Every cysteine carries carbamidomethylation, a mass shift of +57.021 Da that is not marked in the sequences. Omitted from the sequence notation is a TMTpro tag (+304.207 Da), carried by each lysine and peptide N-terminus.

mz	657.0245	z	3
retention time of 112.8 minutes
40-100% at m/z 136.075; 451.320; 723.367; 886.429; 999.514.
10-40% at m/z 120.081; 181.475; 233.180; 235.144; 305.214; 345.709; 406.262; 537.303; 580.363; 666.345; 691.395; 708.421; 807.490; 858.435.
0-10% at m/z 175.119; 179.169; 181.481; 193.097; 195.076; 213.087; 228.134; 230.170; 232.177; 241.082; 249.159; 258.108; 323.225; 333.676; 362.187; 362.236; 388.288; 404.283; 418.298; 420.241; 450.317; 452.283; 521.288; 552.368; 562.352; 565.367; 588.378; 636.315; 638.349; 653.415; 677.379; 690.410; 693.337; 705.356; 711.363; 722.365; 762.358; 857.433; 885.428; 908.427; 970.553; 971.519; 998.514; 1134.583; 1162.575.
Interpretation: TMEGYLYVQEK, 0.99
Theoretical neutral mass: 1968.0523 Da
Error: -0.3 ppm
Bonds covered: 10 of 10
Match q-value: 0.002
Termini: one end was not made by the enzyme
Ions assigned: {"imm. Y": 136.075, "int. VQ": 228.134, "int. QE": 258.108, "whole tag": 305.214, "y3-H2O²⁺": 345.709, "b1": 406.262, "y1": 451.320, "b2": 537.303, "y2-H2O": 562.352, "y2": 580.363, "a3": 638.349, "b3": 666.345, "y3-H2O": 690.410, "y3-NH3": 691.395, "b4-H2O": 705.356, "y3": 708.421, "b4": 723.367, "y4": 807.490, "a5": 858.435, "b5": 886.429, "y5": 970.553, "a6": 971.519, "b6": 999.514, "a7": 1134.583, "b7": 1162.575}

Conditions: Organisms in this study: Homo sapiens and Mus musculus. Sample conditions: run type: fraction series; material: hippocampus; tmt channels: wild type and Crbn knockout mice (4 each); fraction: 10. Protein cleavage by trypsin. Fragment spectra were generated by HCD and measured on Orbitrap Eclipse.